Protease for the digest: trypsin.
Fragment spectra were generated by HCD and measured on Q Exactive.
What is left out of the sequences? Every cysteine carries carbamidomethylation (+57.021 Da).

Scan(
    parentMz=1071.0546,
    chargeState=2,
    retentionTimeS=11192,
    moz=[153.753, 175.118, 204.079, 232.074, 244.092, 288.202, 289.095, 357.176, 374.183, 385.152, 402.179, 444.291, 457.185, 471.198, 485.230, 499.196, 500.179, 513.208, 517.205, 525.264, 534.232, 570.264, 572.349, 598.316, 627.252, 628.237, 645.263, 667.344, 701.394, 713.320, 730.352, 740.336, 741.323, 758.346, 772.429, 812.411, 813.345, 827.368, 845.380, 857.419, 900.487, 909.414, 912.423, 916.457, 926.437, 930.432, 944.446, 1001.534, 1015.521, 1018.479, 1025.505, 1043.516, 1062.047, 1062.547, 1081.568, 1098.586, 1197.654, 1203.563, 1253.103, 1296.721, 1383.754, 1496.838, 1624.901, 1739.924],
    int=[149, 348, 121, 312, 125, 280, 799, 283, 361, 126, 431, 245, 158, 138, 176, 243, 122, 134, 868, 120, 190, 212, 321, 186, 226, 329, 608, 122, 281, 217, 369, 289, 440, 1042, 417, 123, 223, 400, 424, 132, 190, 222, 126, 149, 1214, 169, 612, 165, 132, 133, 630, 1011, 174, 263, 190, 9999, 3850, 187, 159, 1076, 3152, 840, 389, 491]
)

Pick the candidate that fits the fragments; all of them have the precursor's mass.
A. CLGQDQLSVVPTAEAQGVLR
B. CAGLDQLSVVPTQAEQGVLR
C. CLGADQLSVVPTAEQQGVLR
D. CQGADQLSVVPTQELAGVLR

Pick B, CAGLDQLSVVPTQAEQGVLR.

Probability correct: 0.99
Ions assigned: 175.12 [y1+], 204.08 [a2+], 232.07 [b2+], 244.09 [internal DQ], 288.20 [y2+], 289.10 [b3+], 357.18 [internal LDQ], 374.18 [a4+], 402.18 [b4+], 444.29 [y4+], 499.20 [b5-H2O+], 517.21 [b5+], 572.35 [y5+], 627.25 [b6-H2O+], 628.24 [b6-NH3+], 645.26 [b6+], 701.39 [y6+], 730.35 [a7+], 740.34 [b7-H2O+], 741.32 [b7-NH3+], 758.35 [b7+], 772.43 [y7+], 827.37 [b8-H2O+], 845.38 [b8+], 900.49 [y8+], 916.46 [a9+], 926.44 [b9-H2O+], 944.45 [b9+], 1001.53 [y9+], 1015.52 [a10+], 1025.51 [b10-H2O+], 1043.52 [b10+], 1062.05 [precursor-H2O++], 1062.55 [precursor-NH3++], 1081.57 [y10-NH3+], 1098.59 [y10+], 1197.65 [y11+], 1296.72 [y12+], 1383.75 [y13+], 1496.84 [y14+], 1624.90 [y15+], 1739.92 [y16+]